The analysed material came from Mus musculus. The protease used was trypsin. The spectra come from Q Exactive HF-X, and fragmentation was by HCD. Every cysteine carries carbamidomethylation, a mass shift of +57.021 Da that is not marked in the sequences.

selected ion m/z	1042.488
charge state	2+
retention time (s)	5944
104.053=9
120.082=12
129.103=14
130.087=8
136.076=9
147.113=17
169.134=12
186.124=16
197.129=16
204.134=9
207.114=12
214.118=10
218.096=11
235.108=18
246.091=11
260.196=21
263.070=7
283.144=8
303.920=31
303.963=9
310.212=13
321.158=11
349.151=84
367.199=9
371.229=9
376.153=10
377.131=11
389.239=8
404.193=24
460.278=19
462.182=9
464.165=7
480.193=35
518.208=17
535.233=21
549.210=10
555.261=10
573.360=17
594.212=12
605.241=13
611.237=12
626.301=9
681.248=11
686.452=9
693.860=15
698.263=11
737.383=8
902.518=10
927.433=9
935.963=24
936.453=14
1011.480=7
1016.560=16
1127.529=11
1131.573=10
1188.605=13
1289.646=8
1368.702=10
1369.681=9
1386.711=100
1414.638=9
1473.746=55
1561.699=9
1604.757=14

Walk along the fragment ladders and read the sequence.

The 2+ precursor ion, m/z 1042.488, has neutral mass 2082.961 Da.

Start at 19.018 (water plus a proton) and follow the y series from the C-terminus:
y1 147.113: +128.095 = K
y2 260.196: +113.083 = L/I
y3 389.239: +129.043 = E
y4 460.278: +71.039 = A
y5 573.360: +113.082 = L/I
y6 686.452: +113.092 = L/I
y8 902.518: +216.066 = maybe D + T, or E + S; order not shown
y9 1016.560: +114.042 = N
y11 1188.605: +172.045 = maybe D + G; order not shown
y12 1289.646: +101.041 = T
y13 1386.711: +97.065 = P
y14 1473.746: +87.035 = S
Between the last y ion and the whole peptide (MH+): 610.22 = an unresolved gap

b series, read from the N-terminus, starting from a proton (1.007):
b2 235.108: +234.101 = maybe A + Y, or F + S, or H + P; order not shown
b3 349.151: +114.043 = N
b4 480.193: +131.042 = M
b5 611.237: +131.044 = M
b6 698.263: +87.026 = S

Sequence with mass gaps: (234.101 Da)NMMSPT(172.045 Da)N(216.066 Da)LLAELK. Any L could be I.

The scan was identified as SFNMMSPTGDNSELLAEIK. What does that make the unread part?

234.101: SF, 234.100 by calculation
172.045: GD, 172.048 by calculation
216.066: SE, 216.075 by calculation
Whole peptide: calculated 2082.960 Da, measured 2082.961.

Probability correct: 99%
Annotation:
147.113: y1
260.196: y2
389.239: y3
460.278: y4
573.360: y5
686.452: y6
902.518: y8
1016.560: y9
1188.605: y11
1289.646: y12
1386.711: y13
693.860: y13 2+
1473.746: y14
737.383: y14 2+
235.108: b2
349.151: b3
480.193: b4
611.237: b5
698.263: b6
129.103: y1-H2O
130.087: y1-NH3
371.229: y3-H2O
1368.702: y13-H2O
1369.681: y13-NH3
462.182: b4-H2O
594.212: b5-NH3
207.114: a2
321.158: a3
218.096: int NM-CO
246.091: int NM
377.131: int NMM
464.165: int NMMS
104.053: immonium M
120.082: immonium F